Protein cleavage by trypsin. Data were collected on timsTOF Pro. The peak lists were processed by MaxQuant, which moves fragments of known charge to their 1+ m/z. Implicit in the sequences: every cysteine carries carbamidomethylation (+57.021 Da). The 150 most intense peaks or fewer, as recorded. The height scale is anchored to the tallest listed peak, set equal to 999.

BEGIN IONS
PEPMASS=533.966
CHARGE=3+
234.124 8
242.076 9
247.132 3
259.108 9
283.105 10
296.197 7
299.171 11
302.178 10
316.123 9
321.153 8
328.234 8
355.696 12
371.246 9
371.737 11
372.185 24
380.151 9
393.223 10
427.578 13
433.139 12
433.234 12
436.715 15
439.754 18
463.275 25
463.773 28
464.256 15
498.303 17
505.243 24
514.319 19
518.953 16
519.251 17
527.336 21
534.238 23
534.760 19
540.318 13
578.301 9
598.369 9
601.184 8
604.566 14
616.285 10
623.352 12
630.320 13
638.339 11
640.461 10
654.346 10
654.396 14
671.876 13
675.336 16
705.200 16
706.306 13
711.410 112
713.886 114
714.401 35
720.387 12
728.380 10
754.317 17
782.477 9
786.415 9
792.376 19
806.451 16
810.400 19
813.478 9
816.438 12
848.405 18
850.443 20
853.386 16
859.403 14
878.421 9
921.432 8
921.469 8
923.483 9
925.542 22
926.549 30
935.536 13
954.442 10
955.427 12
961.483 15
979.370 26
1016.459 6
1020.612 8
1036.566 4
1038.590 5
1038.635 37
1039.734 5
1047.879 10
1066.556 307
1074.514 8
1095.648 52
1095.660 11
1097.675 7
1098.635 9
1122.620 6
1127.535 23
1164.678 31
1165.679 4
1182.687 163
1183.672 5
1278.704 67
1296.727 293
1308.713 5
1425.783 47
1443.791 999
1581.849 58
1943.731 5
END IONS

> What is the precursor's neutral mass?
The value is 1598.876 Da, the product of (m/z − 1.00728) and 3.

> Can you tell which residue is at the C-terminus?
That is lysine (K).

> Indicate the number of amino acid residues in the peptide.
Peptide length = 15 residues.

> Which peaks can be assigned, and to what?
{"498.303": "y4", "654.396": "y6", "711.410": "y7", "925.542": "y8", "463.275": "y8^2+", "1038.635": "y9", "1095.648": "y10", "1182.687": "y11", "1296.727": "y12", "1443.791": "y13", "505.243": "b5", "675.336": "b7", "1020.612": "y9-H2O", "1164.678": "y11-H2O", "1278.704": "y12-H2O", "1425.783": "y13-H2O", "713.886": "y13-NH3^2+", "372.185": "int. NSGL", "463.773": "y8^2+ iso1", "1165.679": "y11-H2O iso1"}

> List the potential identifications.
- GVFNSGLK[+86.0368]GGVHLTK, probability 0.90

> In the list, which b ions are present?
b5 and b7.